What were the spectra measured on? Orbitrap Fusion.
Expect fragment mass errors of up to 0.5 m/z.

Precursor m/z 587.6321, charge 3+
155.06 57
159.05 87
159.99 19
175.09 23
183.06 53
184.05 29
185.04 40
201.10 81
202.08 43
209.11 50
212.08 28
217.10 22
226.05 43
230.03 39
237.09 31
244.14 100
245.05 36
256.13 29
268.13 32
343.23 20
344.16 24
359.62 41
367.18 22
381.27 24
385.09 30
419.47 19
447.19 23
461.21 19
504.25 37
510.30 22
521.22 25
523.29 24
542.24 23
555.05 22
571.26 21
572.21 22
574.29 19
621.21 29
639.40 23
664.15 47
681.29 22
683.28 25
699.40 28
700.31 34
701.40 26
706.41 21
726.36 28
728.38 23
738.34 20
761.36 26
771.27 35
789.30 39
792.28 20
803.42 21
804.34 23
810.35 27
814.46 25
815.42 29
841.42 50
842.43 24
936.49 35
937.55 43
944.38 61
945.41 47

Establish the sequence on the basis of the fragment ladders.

The neutral mass of the precursor (m/z 587.6321, 3+) is 1759.874 Da.

With water plus a proton (19.018) as the starting point, the y ladder from the C-terminus reads:
y ion 155.06: +136.04 = a stretch that the mass alone does not identify
y ion 268.13: +113.07 = L/I
y ion 381.27: +113.14 = L/I
y ion 510.30: +129.03 = E
y ion 639.40: +129.10 = E
y ion 726.36: +86.96 = S
y ion 841.42: +115.06 = D
The gap from the last y ion to the whole peptide (MH+) is 919.46, which corresponds to a stretch that the mass alone does not identify

Start at 1.007 (a proton) and follow the b series from the N-terminus:
b ion 447.19: +446.18 = a stretch that the mass alone does not identify
b ion 504.25: +57.06 = G
b ion 664.15: +159.90 = C(+57.02)
b ion 792.28: +128.13 = K/Q

b 792.28 plus y 841.42 differs from the neutral mass plus two protons by 128.19 = K/Q

Sequence with mass gaps: [446.18 Da]GC[Carbamidomethyl](K/Q)(K/Q)DSEELL[136.04 Da]. Any L could be I.

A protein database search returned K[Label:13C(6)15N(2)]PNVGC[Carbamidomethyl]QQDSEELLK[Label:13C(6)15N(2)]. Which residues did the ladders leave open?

446.18 = K[Label:13C(6)15N(2)]PNV (calculated 446.273)
136.04 = K[Label:13C(6)15N(2)] (calculated 136.109)
Its calculated mass is 1759.875 Da, and the precursor gives 1759.874.

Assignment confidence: 0.99
Peaks accounted for: y1 (155.06), b2-NH3 (217.10), y2 (268.13), y3 (381.27), b4 (447.19), b8 2+ (461.21), b5 (504.25), y4 (510.30), y5 (639.40), b6 (664.15), y6 (726.36), b13-H2O 2+ (738.34), b7 (792.28), y7 (841.42), y7 M+1 (842.43)